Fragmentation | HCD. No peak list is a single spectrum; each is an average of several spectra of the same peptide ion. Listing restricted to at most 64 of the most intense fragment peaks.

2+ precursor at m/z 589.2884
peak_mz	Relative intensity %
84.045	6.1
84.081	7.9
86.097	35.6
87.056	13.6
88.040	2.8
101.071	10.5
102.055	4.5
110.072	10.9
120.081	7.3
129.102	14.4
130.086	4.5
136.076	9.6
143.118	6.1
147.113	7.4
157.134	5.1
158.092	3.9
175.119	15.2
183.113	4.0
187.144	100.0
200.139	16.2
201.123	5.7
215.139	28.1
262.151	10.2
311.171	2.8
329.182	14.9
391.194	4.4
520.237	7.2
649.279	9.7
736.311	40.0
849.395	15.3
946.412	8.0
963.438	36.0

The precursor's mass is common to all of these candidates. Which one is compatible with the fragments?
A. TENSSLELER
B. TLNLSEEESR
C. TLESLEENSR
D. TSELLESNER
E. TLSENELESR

Selected: B, TLNLSEEESR.

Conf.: 99%
Fragment assignments: 187.144 is a_2; 736.311 is y_6; 963.438 is y_8; 86.097 is imm(L/I); 215.139 is b_2; 849.395 is y_7; 175.119 is y_1; 329.182 is b_3; 87.056 is imm(N); 262.151 is y_2; 649.279 is y_5; 946.412 is y_8-NH3; 520.237 is y_4; 84.045 is imm(E-H2O); 201.123 is internal-LS; 102.055 is imm(E); 391.194 is y_3; 183.113 is internal-LS-H2O; 158.092 is y_1-NH3; 311.171 is b_3-H2O